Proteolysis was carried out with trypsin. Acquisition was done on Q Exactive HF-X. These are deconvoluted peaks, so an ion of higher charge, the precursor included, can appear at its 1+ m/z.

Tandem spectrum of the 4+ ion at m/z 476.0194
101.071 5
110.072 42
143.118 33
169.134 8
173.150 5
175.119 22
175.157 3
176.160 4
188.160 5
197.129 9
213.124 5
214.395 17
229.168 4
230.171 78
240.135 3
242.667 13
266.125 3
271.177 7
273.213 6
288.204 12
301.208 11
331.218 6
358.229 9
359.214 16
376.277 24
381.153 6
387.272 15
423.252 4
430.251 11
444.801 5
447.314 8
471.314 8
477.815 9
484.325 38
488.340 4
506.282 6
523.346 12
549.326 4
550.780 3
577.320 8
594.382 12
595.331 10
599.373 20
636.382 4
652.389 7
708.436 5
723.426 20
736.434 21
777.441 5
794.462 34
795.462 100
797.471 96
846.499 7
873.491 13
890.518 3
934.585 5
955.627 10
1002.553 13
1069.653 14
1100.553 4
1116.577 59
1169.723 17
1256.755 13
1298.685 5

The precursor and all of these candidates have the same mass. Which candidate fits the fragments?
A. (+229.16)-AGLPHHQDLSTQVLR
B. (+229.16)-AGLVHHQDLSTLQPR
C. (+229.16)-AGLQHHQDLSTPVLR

C. How many b and y ions does each candidate match? 6 for A, 4 for B and 12 for C.

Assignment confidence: 99%
Explained peaks:
y1	175.119
y2	288.204
y3	387.272
y4	484.325
y4(2+)	242.667
b1	301.208
b2	358.229
b3	471.314
b4	599.373
b5	736.434
b6	873.491
b8	1116.577
y2-NH3	271.177
y9-NH3(2+)	506.282
b10-H2O	1298.685
a1	273.213
a5	708.436
internal-HQD	381.153
Q immonium	101.071
H immonium	110.072
cleaved tag	230.171